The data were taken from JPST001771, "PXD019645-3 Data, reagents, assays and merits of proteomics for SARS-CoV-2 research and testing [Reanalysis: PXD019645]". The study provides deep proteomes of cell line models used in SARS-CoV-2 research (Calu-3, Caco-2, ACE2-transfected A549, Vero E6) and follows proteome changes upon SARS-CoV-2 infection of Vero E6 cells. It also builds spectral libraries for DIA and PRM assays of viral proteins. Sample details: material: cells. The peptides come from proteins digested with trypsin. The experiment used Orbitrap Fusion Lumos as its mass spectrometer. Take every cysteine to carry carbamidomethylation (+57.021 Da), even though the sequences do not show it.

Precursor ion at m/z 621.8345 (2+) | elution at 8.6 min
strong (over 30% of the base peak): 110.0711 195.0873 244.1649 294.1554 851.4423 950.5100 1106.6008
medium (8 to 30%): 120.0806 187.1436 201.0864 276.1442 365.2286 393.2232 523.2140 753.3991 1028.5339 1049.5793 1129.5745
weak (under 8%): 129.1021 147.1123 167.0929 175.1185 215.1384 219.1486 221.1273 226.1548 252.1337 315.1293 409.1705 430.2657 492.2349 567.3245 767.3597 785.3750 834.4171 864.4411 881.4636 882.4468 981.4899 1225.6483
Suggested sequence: LTFQWHSVPK
Estimated confidence: 99%
Mods: none
Formula: C60H87N15O14
Theoretical neutral mass: 1241.6557 Da
Precursor mass error: -1.0 ppm
Neutral mass: 1241.654 Da
Order not shown by the fragments: S7-V8
Interpreted peaks: y1 = 147.1123, y2 = 244.1649, y4 = 430.2657, y5 = 567.3245, y6 = 753.3991, y7 = 881.4636, y8 = 1028.5339, y9 = 1129.5745, b2 = 215.1384, y1-H2O = 129.1021, y2-H2O = 226.1548, y7-NH3 = 864.4411, b8-H2O = 981.4899, a2 = 187.1436, H immonium = 110.0711, F immonium = 120.0806